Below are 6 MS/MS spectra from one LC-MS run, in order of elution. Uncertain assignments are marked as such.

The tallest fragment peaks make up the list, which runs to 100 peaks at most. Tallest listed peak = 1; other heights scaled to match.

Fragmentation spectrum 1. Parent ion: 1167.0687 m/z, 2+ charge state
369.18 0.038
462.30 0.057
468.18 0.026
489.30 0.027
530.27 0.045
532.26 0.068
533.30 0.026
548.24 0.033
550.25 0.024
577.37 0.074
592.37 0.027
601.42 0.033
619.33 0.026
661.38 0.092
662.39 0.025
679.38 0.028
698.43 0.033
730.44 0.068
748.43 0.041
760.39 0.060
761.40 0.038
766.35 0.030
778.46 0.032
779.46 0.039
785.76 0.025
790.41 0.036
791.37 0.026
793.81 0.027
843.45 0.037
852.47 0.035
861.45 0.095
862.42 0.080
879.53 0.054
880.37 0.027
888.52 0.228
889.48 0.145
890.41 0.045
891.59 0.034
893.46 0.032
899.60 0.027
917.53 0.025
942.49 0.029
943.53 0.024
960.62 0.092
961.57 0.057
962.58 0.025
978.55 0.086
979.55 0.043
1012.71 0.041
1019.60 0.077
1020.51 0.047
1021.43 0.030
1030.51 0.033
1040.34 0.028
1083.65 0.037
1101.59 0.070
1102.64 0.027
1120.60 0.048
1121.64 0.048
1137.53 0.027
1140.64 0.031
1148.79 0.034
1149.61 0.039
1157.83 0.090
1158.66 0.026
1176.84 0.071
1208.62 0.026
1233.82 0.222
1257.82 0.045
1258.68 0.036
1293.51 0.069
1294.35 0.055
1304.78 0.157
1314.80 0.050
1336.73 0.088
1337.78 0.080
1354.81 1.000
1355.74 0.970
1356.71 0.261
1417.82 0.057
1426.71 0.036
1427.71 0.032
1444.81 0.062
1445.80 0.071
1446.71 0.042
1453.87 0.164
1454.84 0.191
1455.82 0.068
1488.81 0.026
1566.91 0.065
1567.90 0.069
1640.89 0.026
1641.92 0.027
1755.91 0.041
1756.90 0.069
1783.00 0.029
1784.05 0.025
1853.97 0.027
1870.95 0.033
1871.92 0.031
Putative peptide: EASVYSEIVPHTMPVDDMLAK with an M+1 precursor - high, 99%
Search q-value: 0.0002
Observed mass: 2332.123 Da (M+1 peak)
Stretches of unproven order: E1-Y5, S6-E7, P14-V15, M18-K21
Ion assignments: {"b4-H2O": 369.18, "y4": 462.30, "b5-H2O": 532.26, "b5-H2O iso1": 533.30, "b5": 550.25, "y5": 577.37, "b6-H2O": 619.33, "b7-H2O": 748.43, "b7": 766.35, "b8-H2O": 861.45, "b8": 879.53, "b8 iso1": 880.37, "y8": 888.52, "y8 iso1": 889.48, "b9-H2O": 960.62, "b9": 978.55, "b9 iso1": 979.55, "y9": 1019.60, "y9 iso1": 1020.51, "y10": 1120.60, "parent-H2O^2": 1157.83, "y11": 1257.82, "y11 iso1": 1258.68, "y12-H2O": 1336.73, "y12": 1354.81, "y12 iso1": 1355.74, "b13-H2O": 1426.71, "b13-H2O iso1": 1427.71, "b13": 1444.81, "b13 iso1": 1445.80, "y13": 1453.87, "y14": 1566.91, "y14 iso1": 1567.90, "b15": 1640.89, "b15 iso1": 1641.92, "b16": 1755.91, "y16": 1783.00, "y16 iso1": 1784.05, "b17": 1870.95, "b17 iso1": 1871.92}

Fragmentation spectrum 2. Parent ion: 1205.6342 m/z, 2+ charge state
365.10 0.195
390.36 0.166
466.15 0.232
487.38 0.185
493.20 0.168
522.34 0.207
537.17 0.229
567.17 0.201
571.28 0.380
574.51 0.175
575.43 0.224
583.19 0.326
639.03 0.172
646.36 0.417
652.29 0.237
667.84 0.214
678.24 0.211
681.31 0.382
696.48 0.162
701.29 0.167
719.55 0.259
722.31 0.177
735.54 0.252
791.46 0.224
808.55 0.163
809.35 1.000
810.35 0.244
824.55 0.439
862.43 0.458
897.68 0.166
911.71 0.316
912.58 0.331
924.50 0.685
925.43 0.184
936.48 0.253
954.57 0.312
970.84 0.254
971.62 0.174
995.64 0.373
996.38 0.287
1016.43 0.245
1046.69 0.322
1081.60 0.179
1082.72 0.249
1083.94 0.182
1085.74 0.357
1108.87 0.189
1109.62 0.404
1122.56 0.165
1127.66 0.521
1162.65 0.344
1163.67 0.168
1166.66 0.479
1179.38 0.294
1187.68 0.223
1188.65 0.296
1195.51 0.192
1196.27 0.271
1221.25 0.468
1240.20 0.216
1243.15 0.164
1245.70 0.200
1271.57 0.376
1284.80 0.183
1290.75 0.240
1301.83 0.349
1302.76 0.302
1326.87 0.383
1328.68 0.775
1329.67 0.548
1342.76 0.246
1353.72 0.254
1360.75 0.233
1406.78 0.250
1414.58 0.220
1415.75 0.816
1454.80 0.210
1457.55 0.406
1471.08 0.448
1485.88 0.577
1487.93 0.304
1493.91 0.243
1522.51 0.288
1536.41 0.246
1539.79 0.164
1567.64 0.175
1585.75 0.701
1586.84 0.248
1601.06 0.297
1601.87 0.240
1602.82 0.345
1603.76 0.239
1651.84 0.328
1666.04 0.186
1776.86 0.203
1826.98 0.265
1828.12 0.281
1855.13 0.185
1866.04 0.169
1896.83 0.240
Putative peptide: VGIAEILKEQGYIADYTVSDPK with an M+1 precursor - medium, 70%; alternatively VGIAEILKEQ(deam)GYIADYTVSDPK - very low, 25%
The 1 Da shift has two readings: isotope or deamidation.
Observed mass: 2409.254 Da (M+1 peak)
Ion assignments (first sequence): {"y6": 646.36, "b7": 696.48, "y7-H2O": 791.46, "y7": 809.35, "y7 iso1": 810.35, "b8": 824.55, "y8": 924.50, "y8 iso1": 925.43, "b9-NH3": 936.48, "y9": 995.64, "b10": 1081.60, "parent-H2O^2": 1196.27, "y11": 1271.57, "b12-NH3": 1284.80, "b12": 1301.83, "b12 iso1": 1302.76, "y12": 1328.68, "y12 iso1": 1329.67, "b14": 1485.88, "y14": 1585.75, "y14 iso1": 1586.84, "y16": 1826.98, "y16 iso1": 1828.12}

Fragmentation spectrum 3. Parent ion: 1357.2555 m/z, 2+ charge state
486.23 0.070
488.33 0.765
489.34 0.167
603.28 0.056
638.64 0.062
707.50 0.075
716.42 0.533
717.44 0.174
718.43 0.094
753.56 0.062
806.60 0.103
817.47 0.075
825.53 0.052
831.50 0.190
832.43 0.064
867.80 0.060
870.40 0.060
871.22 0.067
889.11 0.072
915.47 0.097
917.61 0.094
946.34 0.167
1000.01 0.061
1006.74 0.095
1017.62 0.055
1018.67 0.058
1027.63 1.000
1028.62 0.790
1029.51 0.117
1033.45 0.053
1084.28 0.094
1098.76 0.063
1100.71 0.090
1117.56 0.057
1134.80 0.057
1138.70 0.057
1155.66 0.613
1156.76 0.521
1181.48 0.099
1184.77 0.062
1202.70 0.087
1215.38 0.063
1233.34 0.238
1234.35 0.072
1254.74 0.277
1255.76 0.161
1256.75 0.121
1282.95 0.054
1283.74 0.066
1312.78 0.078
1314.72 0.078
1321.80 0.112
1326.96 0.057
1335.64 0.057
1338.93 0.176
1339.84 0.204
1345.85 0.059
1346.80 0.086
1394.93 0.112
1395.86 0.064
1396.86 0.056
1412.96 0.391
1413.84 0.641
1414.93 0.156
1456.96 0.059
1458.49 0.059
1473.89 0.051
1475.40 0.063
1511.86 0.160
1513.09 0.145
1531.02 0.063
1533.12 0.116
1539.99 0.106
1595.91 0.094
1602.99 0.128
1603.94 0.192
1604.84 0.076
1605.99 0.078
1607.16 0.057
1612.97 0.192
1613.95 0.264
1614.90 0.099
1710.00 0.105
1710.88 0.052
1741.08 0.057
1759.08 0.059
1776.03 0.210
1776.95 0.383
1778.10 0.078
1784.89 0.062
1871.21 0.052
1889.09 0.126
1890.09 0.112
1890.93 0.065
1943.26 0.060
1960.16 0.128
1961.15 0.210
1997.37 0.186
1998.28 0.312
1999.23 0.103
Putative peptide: AIVGPTTLALYTVGTVKPVDLDGGAQR with an M+1 precursor - high, 99%
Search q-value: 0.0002
Observed mass: 2712.496 Da (M+1 peak)
Stretches of unproven order: A1-V3, G4-L8, G14-T15, P18-V19, G23-R27
Ion assignments: {"y5": 488.33, "y5 iso1": 489.34, "y6": 603.28, "y7": 716.42, "y7 iso1": 717.44, "b8": 753.56, "b9-H2O": 806.60, "y8": 831.50, "y8 iso1": 832.43, "y10": 1027.63, "y10 iso1": 1028.62, "b11": 1100.71, "y11-NH3": 1138.70, "y11": 1155.66, "y11 iso1": 1156.76, "b12-NH3": 1184.77, "y24^2": 1215.38, "y12": 1254.74, "y12 iso1": 1255.76, "b13-H2O": 1282.95, "b14-H2O": 1339.84, "y14": 1412.96, "y15": 1511.86, "b16-H2O": 1539.99, "y16-NH3": 1595.91, "y16": 1612.97, "y17-NH3": 1759.08, "y17": 1776.03, "y18-H2O": 1871.21, "y18": 1889.09, "y18 iso1": 1890.09, "y19": 1960.16, "b20": 1997.37}

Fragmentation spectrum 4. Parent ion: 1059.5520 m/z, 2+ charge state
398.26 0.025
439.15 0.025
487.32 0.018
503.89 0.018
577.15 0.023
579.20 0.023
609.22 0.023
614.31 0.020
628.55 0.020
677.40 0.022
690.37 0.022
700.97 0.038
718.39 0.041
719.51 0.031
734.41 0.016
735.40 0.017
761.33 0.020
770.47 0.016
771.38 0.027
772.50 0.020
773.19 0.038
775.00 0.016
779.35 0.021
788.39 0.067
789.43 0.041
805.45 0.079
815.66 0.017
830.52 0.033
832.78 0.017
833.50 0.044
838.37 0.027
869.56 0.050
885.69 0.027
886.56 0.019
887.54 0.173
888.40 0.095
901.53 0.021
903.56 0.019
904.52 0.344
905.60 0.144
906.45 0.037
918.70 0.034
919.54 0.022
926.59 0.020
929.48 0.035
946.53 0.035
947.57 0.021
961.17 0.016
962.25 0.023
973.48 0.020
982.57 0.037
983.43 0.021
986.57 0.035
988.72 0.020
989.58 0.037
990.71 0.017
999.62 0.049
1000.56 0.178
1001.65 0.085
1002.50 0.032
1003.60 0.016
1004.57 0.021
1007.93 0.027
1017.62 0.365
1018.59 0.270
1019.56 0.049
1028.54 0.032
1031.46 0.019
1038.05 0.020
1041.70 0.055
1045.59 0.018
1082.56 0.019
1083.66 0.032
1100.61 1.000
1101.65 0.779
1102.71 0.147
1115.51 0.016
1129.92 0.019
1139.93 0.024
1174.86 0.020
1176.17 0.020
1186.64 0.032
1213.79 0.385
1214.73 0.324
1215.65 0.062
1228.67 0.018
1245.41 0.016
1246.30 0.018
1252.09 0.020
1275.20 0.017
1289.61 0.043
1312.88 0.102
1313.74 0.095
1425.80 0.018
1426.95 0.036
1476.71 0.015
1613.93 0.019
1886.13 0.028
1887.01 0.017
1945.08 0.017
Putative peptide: ADNYDLLVIPGGTVNADTLR with an M+1 precursor - fairly high, 95%
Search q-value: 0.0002
Observed mass: 2117.089 Da (M+1 peak)
Stretches of unproven order: A1-D5, P10-G11, T13-A16, D17-R20
Ion assignments: {"b5": 579.20, "y7-NH3": 771.38, "b7-NH3": 788.39, "b7-NH3 iso1": 789.43, "b7": 805.45, "b8-NH3": 887.54, "b8-NH3 iso1": 888.40, "b8": 904.52, "b8 iso1": 905.60, "y9-NH3": 929.48, "y9": 946.53, "y9 iso1": 947.57, "y10-NH3": 986.57, "a9": 989.58, "b9-H2O": 999.62, "b9-NH3": 1000.56, "b9-NH3 iso1": 1001.65, "b9": 1017.62, "b9 iso1": 1018.59, "y11-NH3": 1083.66, "y11": 1100.61, "y11 iso1": 1101.65, "y12": 1213.79, "y12 iso1": 1214.73, "b12": 1228.67, "y13": 1312.88, "y13 iso1": 1313.74, "b16": 1613.93}

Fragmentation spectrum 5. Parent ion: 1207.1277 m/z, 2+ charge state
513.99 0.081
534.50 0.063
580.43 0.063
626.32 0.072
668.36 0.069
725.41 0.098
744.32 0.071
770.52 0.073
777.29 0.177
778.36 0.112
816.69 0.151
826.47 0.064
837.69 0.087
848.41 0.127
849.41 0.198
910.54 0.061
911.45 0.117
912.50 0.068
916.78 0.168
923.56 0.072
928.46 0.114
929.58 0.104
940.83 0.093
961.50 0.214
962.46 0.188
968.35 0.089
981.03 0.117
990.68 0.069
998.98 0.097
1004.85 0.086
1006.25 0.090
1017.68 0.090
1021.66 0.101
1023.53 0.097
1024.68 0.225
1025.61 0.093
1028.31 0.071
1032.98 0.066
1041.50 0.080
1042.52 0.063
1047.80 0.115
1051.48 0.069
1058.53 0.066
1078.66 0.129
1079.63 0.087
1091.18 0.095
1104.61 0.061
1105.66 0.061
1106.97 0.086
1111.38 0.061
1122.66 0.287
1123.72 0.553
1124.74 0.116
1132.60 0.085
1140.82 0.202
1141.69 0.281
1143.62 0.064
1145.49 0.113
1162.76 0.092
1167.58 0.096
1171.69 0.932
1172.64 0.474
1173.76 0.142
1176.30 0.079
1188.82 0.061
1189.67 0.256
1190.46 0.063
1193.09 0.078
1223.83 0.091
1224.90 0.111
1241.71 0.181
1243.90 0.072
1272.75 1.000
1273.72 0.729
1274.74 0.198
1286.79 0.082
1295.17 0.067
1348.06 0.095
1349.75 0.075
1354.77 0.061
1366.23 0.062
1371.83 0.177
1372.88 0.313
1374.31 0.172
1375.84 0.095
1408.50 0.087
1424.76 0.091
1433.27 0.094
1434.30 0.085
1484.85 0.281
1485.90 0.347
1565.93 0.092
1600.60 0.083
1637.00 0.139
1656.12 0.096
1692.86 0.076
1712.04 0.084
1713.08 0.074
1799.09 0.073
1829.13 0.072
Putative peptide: VTNTPTSGGILVTPILAGWDEDR with an M+1 precursor - high, 98%
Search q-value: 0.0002
Observed mass: 2412.241 Da (M+1 peak)
Stretches of unproven order: V1-T6, G8-I10, P14-I15, G18-R23
Ion assignments: {"y6": 777.29, "y6 iso1": 778.36, "y7": 848.41, "b10-H2O": 910.54, "b10-NH3": 911.45, "b10-NH3 iso1": 912.50, "b10": 928.46, "y8": 961.50, "b11-H2O": 1023.53, "b11-NH3": 1024.68, "b11-NH3 iso1": 1025.61, "b11": 1041.50, "b11 iso1": 1042.52, "b12-H2O": 1122.66, "b12-NH3": 1123.72, "b12-NH3 iso1": 1124.74, "b12": 1140.82, "y10": 1171.69, "y10 iso1": 1172.64, "b13-H2O": 1223.83, "b13": 1241.71, "y11": 1272.75, "y11 iso1": 1273.72, "y12-NH3": 1354.77, "y12": 1371.83, "y13": 1484.85, "y15-H2O": 1637.00, "y16": 1712.04, "y16 iso1": 1713.08, "y17": 1799.09}

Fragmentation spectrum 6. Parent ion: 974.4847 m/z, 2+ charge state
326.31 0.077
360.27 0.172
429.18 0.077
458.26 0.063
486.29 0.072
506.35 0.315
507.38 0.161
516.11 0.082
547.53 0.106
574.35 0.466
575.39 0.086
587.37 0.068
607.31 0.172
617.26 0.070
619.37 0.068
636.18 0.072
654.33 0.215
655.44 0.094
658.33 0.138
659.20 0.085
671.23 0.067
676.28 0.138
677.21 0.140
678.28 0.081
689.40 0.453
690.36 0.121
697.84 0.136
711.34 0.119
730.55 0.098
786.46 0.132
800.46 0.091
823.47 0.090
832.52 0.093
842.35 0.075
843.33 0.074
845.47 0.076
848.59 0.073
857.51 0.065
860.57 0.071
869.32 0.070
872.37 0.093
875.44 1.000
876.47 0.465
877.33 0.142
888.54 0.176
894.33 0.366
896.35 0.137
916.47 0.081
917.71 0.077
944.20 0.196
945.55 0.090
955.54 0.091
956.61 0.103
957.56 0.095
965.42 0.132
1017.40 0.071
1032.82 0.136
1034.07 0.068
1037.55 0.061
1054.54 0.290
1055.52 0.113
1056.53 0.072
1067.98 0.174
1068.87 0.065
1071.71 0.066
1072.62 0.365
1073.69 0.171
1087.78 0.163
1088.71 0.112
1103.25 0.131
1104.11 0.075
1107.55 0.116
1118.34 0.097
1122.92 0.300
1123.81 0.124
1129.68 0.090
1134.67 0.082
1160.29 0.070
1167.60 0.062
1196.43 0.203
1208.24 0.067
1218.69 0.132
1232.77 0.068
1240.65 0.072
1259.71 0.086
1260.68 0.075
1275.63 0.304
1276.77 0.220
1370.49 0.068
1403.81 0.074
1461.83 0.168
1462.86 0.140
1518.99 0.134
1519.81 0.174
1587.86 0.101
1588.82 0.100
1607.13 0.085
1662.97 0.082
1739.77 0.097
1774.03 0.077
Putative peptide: GVQGSGWGMLVWDTLGQR with an M+1 precursor - high, 99%
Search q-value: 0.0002
Observed mass: 1946.955 Da (M+1 peak)
Stretches of unproven order: G1-Q3, G4-S5, L10-V11, T14-L15, G16-R18
Ion assignments: {"y3": 360.27, "b5": 429.18, "a6": 458.26, "b6": 486.29, "y5": 574.35, "y5 iso1": 575.39, "b7-H2O": 654.33, "b7-H2O iso1": 655.44, "y6": 689.40, "y6 iso1": 690.36, "b8-H2O": 711.34, "b9-H2O": 842.35, "y7-H2O": 857.51, "b9": 860.57, "y7": 875.44, "y7 iso1": 876.47, "y17^2 or a10": 945.55, "b10-H2O": 955.54, "y8-H2O or b10-NH3": 956.61, "b11-H2O": 1054.54, "b11": 1072.62, "b11 iso1": 1073.69, "y9": 1087.78, "y9 iso1": 1088.71, "y10": 1218.69, "b12-H2O": 1240.65, "y11": 1275.63, "y11 iso1": 1276.77, "y12": 1461.83, "y12 iso1": 1462.86, "b15 or y14-H2O": 1587.86, "y15": 1662.97, "y16-NH3": 1774.03}

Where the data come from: The analysed material came from Cutibacterium granulosum DSM 20700. Peptides were produced with trypsin as the protease. Precursors were fragmented using CID; instrument: Orbitrap Fusion Lumos. MS2 resolution: low (0.5 m/z tolerance).